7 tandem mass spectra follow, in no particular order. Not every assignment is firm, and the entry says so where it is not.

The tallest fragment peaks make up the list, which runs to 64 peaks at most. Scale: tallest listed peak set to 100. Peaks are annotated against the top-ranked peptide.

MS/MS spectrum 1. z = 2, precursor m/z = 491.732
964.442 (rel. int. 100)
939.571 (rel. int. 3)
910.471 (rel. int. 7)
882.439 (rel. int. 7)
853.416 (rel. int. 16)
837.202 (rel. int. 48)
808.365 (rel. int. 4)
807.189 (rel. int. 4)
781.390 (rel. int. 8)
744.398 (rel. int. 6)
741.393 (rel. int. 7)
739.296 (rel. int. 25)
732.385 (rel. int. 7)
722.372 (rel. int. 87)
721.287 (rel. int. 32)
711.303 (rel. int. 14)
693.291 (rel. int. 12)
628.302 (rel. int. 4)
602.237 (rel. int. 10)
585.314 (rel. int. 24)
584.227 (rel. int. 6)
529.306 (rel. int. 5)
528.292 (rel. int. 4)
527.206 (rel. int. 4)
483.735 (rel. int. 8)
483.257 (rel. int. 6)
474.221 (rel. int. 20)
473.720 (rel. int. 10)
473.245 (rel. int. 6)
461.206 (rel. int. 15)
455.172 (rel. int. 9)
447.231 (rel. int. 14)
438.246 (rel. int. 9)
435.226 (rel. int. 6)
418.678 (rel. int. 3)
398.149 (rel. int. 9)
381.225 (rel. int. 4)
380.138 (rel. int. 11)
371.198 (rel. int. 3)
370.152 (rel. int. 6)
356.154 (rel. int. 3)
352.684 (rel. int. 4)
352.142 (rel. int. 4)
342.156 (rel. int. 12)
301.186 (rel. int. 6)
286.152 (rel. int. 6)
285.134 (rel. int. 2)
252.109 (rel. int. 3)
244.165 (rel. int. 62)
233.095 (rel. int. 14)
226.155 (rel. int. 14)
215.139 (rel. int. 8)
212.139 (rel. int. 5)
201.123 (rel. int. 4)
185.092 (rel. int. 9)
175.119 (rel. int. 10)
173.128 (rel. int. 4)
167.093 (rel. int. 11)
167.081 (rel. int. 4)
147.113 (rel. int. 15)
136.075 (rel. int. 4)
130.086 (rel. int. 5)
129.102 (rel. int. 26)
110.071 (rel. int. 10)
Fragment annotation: 147.113 [y1 +K], 244.165 [y2 +P], 438.246 [y3 +H[Carbamidomethyl]], 585.314 [y4 +F], 722.372 [y5 +H], 853.416 [y6 +M], 398.149 [b3 +EMH], 739.296 [b5 +FH[Carbamidomethyl]], 370.152 [b5++], 418.678 [b6++ +P], 129.102 [y1-H2O], 130.086 [y1-NH3], 226.155 [y2-H2O], 380.138 [b3-H2O], 527.206 [b4-H2O], 721.287 [b5-H2O], 233.095 [a2], 711.303 [a5], 285.134 [int(HF)], 342.156 [int(FH[Carbamidomethyl])], 110.071 [imm H]
Best match: EMHFH[Carbamidomethyl]PK [0.70]

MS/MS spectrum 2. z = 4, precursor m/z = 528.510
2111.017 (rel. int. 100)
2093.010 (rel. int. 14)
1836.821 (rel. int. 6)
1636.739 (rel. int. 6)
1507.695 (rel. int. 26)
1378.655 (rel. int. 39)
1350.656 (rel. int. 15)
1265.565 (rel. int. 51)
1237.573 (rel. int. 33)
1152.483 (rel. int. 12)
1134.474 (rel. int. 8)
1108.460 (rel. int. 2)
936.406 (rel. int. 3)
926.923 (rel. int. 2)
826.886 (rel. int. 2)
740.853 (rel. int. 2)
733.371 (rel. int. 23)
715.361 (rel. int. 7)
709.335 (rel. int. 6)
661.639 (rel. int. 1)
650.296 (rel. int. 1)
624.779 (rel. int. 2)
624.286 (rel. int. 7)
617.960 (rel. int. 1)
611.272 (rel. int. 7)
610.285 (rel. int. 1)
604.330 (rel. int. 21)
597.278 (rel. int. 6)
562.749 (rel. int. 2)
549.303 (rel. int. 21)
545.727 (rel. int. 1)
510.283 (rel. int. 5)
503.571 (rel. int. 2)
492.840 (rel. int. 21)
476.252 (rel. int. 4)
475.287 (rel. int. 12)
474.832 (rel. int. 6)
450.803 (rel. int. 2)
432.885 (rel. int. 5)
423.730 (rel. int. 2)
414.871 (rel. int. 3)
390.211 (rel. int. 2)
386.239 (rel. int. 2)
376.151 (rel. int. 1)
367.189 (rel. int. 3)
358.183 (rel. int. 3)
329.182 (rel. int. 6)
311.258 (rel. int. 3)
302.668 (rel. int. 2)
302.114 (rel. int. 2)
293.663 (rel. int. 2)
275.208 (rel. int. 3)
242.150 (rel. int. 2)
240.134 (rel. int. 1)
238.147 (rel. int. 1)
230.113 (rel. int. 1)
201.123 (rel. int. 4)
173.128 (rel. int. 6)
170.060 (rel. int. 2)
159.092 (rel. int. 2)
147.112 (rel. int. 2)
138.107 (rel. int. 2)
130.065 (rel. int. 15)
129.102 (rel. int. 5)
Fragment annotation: 147.112 [y1 +K], 275.208 [y2 +K], 138.107 [y2++], 475.287 [y4 +AE], 238.147 [y4++], 604.330 [y5 +E], 302.668 [y5++], 733.371 [y6 +E], 367.189 [y6++], 423.730 [y7++ +L], 242.150 [b2 +LQ], 1152.483 [b10], 1265.565 [b11 +L], 1378.655 [b12 +L], 1507.695 [b13 +E], 1636.739 [b14 +E], 1836.821 [b16 +AE], 129.102 [y1-H2O], 386.239 [y3-H2O], 293.663 [y5-H2O++], 715.361 [y6-H2O], 358.183 [y6-H2O++], 926.923 [y16-NH3++], 1134.474 [b10-H2O], 1237.573 [a11], 1350.656 [a12], 2111.017 [precursor], 329.182 [int(AEK)]
Best match: LQNELDNVSTLLEEAEKK plus a calcium ion in place of two protons (+37.947 Da), site not determined [0.40]

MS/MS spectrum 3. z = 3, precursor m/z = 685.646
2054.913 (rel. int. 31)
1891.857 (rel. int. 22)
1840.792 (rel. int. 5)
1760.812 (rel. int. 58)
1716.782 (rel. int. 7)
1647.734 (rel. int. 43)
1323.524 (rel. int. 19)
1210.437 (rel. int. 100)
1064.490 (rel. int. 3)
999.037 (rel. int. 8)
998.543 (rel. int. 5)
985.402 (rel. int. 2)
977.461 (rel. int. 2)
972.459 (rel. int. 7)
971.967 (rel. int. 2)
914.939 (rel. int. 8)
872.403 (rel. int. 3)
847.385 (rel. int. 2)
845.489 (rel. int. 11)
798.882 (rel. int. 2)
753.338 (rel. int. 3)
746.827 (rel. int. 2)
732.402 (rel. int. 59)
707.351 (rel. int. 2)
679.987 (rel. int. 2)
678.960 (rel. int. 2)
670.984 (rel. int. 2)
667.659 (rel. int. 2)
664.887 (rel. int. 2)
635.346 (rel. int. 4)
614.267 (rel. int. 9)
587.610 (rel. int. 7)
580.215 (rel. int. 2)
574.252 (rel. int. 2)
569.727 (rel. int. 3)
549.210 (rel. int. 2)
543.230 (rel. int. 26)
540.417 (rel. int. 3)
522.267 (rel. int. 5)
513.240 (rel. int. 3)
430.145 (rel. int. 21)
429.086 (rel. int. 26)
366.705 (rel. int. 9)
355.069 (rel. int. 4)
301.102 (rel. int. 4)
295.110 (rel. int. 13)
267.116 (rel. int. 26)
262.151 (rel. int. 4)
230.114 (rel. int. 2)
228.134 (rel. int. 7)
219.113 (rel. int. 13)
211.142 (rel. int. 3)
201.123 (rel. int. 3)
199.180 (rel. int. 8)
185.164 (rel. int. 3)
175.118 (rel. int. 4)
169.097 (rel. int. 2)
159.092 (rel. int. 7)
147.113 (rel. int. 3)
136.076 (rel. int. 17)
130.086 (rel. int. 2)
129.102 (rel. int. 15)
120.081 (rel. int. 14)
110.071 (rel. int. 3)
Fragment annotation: 175.118 [y1 +R], 522.267 [y4 +SPY], 635.346 [y5 +L], 732.402 [y6 +P], 366.705 [y6++], 845.489 [y7 +I], 614.267 [y11++], 1647.734 [y15], 1760.812 [y16 +I], 587.610 [y16+++], 1891.857 [y17 +M], 295.110 [b2 +YM], 1210.437 [b11], 1323.524 [b12 +I], 872.403 [y16-NH3++], 267.116 [a2], 2054.913 [precursor], 201.123 [int(VT)], 211.142 [int(IP)], 136.076 [imm Y]
Best match: YMIGVTYGGDDIPLSPYR, carrying a calcium ion in place of two protons (+37.947 Da) at an undetermined site [0.90]
Protein's organism: Homo sapiens

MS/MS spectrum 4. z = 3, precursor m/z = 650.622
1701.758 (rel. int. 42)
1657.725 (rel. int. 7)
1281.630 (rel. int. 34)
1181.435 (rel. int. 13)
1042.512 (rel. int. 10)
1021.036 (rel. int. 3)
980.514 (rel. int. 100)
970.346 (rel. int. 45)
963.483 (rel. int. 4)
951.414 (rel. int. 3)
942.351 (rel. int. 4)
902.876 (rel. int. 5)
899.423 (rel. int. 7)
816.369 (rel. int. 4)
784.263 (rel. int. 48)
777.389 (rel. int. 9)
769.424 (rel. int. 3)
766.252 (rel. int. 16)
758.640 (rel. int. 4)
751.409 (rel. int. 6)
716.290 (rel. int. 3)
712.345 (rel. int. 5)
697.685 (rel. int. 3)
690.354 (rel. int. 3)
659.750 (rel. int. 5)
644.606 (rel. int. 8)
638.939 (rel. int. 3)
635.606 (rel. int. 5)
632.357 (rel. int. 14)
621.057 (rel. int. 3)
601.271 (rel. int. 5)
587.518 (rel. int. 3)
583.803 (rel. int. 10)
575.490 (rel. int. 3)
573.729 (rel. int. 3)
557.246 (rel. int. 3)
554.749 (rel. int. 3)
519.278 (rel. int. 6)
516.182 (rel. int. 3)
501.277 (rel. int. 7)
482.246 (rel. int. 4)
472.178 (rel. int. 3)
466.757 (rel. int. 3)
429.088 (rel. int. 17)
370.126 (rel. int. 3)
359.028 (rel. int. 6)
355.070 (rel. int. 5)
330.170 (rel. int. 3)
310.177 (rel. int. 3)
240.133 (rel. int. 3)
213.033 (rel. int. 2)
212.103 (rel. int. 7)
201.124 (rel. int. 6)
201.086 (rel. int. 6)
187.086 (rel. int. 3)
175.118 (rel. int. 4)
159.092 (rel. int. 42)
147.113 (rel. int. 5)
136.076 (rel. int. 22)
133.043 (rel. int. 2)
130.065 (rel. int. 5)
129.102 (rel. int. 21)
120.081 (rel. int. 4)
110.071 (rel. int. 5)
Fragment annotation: 147.113 [y1 +K], 519.278 [y5], 632.357 [y6 +L], 769.424 [y7 +H], 980.514 [y9 +PN], 583.803 [y10++ +W], 1701.758 [y14], 784.263 [b6], 970.346 [b7 +W], 1181.435 [b9 +PN], 659.750 [b10++ +H], 716.290 [b11++ +L], 129.102 [y1-H2O], 751.409 [y7-H2O], 963.483 [y9-NH3], 482.246 [y9-NH3++], 766.252 [b6-H2O], 942.351 [a7], 644.606 [precursor-H2O+++], 212.103 [int(PN)], 110.071 [imm H], 133.043 [imm C(cam)], 136.076 [imm Y], 159.092 [imm W]
Best match: M[Oxidation]TC[Carbamidomethyl]EYT[Dehydrated]WPNHLLGSDK [0.15]; or M[Oxidation]T[Dehydrated]C[Carbamidomethyl]EYTWPNHLLGSDK [0.15]; or M[Oxidation]TC[Carbamidomethyl]E[Dehydrated]YTWPNHLLGSDK [0.10]
The site of the modification is ambiguous.

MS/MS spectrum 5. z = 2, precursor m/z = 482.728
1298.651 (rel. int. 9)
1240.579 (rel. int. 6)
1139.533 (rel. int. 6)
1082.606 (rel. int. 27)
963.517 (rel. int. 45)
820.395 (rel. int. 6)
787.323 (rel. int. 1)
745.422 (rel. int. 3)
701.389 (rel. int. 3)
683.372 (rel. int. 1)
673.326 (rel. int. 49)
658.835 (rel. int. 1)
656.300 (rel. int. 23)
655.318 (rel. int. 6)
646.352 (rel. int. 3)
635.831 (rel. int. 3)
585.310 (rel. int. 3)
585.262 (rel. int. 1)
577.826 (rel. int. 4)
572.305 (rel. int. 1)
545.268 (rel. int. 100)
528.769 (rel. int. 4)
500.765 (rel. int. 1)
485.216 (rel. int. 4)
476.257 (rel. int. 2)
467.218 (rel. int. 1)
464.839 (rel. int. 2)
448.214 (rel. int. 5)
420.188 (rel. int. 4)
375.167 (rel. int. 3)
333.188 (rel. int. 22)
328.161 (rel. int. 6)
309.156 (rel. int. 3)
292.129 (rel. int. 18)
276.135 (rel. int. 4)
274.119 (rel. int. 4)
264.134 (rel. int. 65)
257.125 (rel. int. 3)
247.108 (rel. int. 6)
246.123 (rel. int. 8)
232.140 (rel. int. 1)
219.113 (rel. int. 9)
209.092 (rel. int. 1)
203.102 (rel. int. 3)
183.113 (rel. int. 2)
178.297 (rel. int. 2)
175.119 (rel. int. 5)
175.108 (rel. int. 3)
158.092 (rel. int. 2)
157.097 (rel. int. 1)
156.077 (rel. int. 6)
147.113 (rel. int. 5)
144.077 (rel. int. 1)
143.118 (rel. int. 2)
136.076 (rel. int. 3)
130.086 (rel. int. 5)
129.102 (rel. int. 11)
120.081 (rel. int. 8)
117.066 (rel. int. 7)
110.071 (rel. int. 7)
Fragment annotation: 175.119 [y1 +R], 232.140 [y2 +G], 333.188 [y3 +T], 448.214 [y4 +D], 545.268 [y5 +P], 673.326 [y6 +Q], 820.395 [y7 +F], 292.129 [b2 +[Carbamidomethyl]-SF], 420.188 [b3 +Q], 158.092 [y1-NH3], 655.318 [y6-H2O], 656.300 [y6-NH3], 328.161 [y6-H2O++], 274.119 [b2-H2O], 117.066 [a1], 264.134 [a2], 276.135 [int(FQ)], 120.081 [imm F]
Best match: [Carbamidomethyl]-SFQPDTGR [0.80]

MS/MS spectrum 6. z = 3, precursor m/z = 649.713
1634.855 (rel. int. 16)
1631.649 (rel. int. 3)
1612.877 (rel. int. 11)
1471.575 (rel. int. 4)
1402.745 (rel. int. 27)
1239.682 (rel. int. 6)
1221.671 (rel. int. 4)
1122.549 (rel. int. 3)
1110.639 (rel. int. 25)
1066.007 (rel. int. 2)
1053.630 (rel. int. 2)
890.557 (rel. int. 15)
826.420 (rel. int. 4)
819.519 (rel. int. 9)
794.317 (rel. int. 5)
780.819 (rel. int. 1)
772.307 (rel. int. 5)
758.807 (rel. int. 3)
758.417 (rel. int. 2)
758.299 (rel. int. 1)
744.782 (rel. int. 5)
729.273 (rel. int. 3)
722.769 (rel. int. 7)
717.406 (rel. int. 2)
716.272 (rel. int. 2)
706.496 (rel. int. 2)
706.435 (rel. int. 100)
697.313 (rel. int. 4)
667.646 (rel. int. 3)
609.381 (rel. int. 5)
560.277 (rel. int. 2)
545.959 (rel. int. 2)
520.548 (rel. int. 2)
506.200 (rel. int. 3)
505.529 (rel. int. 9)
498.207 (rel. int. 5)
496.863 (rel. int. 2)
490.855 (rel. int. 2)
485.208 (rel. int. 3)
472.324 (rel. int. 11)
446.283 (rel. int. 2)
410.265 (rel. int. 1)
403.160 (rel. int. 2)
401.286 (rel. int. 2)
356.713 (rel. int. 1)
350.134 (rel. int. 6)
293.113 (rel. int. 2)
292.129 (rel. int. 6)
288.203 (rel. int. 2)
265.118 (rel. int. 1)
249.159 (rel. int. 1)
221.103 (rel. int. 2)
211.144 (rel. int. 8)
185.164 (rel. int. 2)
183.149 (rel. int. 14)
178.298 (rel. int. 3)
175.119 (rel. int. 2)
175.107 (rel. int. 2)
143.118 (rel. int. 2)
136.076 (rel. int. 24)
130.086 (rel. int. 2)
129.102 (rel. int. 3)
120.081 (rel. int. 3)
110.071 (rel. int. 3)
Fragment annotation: nothing assigned
Best match: none found

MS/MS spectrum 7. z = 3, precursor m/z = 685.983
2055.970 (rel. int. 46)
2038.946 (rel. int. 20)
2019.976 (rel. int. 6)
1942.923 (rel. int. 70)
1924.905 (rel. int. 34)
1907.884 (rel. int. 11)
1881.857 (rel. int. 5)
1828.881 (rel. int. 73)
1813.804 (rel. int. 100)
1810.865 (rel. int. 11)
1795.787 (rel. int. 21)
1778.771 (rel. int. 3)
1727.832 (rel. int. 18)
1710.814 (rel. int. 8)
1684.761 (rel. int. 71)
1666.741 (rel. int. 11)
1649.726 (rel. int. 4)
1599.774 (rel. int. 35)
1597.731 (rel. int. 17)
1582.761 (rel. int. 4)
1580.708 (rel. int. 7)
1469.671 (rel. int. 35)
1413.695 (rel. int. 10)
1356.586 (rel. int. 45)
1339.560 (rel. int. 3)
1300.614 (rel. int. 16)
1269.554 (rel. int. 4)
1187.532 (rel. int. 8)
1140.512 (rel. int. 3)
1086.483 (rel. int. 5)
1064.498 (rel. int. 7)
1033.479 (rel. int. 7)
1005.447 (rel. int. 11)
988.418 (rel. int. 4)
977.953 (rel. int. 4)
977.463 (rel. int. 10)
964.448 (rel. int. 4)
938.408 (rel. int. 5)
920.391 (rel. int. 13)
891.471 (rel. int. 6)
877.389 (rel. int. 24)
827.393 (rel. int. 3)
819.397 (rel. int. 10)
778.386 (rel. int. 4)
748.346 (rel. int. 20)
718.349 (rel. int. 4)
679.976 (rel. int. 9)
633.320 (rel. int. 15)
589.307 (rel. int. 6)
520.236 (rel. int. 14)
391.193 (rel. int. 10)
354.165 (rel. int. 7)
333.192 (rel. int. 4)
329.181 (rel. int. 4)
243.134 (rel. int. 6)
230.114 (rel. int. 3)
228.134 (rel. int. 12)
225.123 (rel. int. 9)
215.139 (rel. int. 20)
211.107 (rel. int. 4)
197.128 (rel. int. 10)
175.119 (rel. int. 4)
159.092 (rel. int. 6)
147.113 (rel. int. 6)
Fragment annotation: 175.119 [y1 +R], 391.193 [y3 +SE], 520.236 [y4 +E], 633.320 [y5 +L], 748.346 [y6 +D], 877.389 [y7 +E], 1005.447 [y8 +Q], 1269.554 [y10 +E[Cation:Na]L], 1356.586 [y11 +S], 1469.671 [y12 +I], 1597.731 [y13 +Q], 1684.761 [y14 +S], 1813.804 [y15 +E], 243.134 [b2 +EL], 938.408 [b8], 988.418 [y8-NH3], 1339.560 [y11-NH3], 1580.708 [y13-NH3], 1666.741 [y14-H2O], 1795.787 [y15-H2O], 225.123 [b2-H2O], 354.165 [b3-H2O], 920.391 [b8-H2O], 1033.479 [b9-H2O], 215.139 [a2], 679.976 [precursor-H2O+++], 329.181 [int(SQI)]
Best match: ELESQISELQEDLESER with a sodium ion in place of a proton (+21.982 Da) (unlocalised) [0.90]
Protein's organism: Homo sapiens

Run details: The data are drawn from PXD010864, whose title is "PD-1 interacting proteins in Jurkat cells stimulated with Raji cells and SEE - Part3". Organism(s): Homo sapiens. Protein digestion was performed with trypsin. Source instrument: Orbitrap Fusion Lumos. Where isotope peaks gave a fragment's charge, it was converted to its singly charged m/z.